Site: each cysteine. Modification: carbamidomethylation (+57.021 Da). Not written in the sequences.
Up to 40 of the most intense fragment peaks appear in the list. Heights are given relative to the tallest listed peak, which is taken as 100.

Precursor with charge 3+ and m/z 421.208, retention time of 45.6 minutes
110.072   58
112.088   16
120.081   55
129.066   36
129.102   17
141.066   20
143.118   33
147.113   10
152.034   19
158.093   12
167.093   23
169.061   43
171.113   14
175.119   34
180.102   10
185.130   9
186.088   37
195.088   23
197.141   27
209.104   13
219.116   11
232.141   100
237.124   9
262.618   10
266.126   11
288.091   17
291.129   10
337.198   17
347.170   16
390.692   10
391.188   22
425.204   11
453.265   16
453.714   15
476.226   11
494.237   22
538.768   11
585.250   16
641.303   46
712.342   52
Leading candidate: GQGLGHAFFDGR
Chance of being right: 0.99
Close rivals: none
Modifications: none
Molecular formula: C56H80N18O16
Explained intensity: 70%
Cleavages seen: 9 of 11
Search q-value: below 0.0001
Protein: GNAT family N-acetyltransferase (Pden_2129, A1B3X7)
Position in protein: 108-119
Taxon: Paracoccus denitrificans
Interpreted peaks:
110.072   58 = H immonium
112.088   16 = R-NH3 immonium
120.081   55 = F immonium
129.066   36 = unknown
129.102   17 = unknown
141.066   20 = unknown
143.118   33 = internal-GL-CO
147.113   10 = unknown
152.034   19 = unknown
158.093   12 = a2
167.093   23 = internal-GH-CO
169.061   43 = b2-NH3
171.113   14 = internal-GL
175.119   34 = y1
180.102   10 = unknown
185.130   9 = unknown
186.088   37 = b2
195.088   23 = internal-GH
197.141   27 = unknown
209.104   13 = internal-HA
219.116   11 = unknown
232.141   100 = y2
237.124   9 = unknown
262.618   10 = unknown
266.126   11 = internal-GHA
288.091   17 = unknown
291.129   10 = unknown
337.198   17 = unknown
347.170   16 = y3
390.692   10 = unknown
391.188   22 = unknown
425.204   11 = y7^2
453.265   16 = unknown
453.714   15 = y8^2
476.226   11 = y4-H2O
494.237   22 = y4
538.768   11 = y10^2
585.250   16 = unknown
641.303   46 = y5
712.342   52 = y6

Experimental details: Sample: Paracoccus denitrificans PD1222. Sample details: strain: PD1222; material: cells; time: mid-exponential phase; extract: SDS lysate, tryptic peptides (SP3). Proteins were proteolysed with trypsin. Recorded on Q Exactive.